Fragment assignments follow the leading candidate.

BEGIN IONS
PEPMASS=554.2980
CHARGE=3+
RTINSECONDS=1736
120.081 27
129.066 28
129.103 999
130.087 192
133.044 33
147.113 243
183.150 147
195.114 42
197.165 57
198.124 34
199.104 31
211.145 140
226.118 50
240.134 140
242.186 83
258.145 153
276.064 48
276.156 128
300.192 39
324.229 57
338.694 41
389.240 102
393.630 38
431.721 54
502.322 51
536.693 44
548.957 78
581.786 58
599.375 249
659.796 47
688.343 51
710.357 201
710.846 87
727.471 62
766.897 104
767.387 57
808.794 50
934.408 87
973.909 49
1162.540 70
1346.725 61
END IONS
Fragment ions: b2 2+ at 129.103; y1-NH3 at 130.087; y1 at 147.113; y2-H2O at 242.186; y5 2+ at 300.192; y4 at 502.322; y5 at 599.375; y13 2+ at 766.897
Matches:
1. KKSQAWSDMPQ[Deamidated]IIK	leaning

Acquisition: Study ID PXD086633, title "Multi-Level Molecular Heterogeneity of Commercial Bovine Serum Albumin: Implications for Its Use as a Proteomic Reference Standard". The sample under study is from Bos taurus. Experimental condition: material: commercial serum albumin preparation; commercial source: VWR; extract: reduced, carbamidomethylated, trypsin digest. The protein sample was treated with trypsin for digestion. Fragment spectra were generated by HCD and measured on Q Exactive.